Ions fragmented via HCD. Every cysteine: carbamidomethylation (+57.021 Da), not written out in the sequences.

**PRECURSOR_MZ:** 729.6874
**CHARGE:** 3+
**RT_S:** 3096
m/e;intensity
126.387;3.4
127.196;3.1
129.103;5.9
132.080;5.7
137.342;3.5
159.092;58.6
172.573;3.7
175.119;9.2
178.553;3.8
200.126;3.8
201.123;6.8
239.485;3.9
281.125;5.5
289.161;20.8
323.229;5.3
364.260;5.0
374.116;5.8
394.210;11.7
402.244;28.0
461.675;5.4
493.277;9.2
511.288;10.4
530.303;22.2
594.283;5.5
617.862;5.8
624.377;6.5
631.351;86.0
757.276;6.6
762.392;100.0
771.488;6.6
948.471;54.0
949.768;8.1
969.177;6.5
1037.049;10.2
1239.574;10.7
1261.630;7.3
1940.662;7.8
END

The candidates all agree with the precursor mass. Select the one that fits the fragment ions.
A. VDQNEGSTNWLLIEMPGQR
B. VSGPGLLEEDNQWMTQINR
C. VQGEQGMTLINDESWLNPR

Pick B, VSGPGLLEEDNQWMTQINR.

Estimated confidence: 0.99
Identified fragments: 762.392 = y_6; 631.351 = y_5; 159.092 = imm W; 948.471 = y_7; 402.244 = y_3; 530.303 = y_4; 289.161 = y_2; 1239.574 = b_12; 511.288 = b_6; 175.119 = y_1; 493.277 = b_6-H2O; 624.377 = b_7; 374.116 = EED internal